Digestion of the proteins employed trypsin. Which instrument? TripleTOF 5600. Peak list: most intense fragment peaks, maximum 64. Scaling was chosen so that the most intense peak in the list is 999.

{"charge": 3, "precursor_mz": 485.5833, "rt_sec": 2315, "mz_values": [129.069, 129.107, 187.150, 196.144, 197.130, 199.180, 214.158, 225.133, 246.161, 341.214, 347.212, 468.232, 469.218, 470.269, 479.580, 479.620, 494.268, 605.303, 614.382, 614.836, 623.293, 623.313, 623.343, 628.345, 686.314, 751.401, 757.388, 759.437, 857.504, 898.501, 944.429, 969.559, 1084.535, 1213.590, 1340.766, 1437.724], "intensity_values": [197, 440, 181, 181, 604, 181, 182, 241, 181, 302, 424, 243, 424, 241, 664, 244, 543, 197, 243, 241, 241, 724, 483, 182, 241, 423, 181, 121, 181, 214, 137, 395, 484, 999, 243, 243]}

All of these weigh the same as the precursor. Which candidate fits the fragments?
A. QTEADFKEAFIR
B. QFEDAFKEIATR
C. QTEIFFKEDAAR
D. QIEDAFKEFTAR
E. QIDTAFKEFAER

Candidate D. Number of matched b and y ions: 0 for A, 1 for B, 2 for C, 9 for D and 1 for E.

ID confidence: secure, 99%
Peak labels:
ion	m/z
y10	1213.590
y5	623.313
prec-H2O³⁺	479.580
y4	494.268
y9	1084.535
y3	347.212
y6	751.401
b6-H2O	686.314
y7	898.501
b10²⁺	605.303
a2	214.158
y2	246.161
b8-NH3	944.429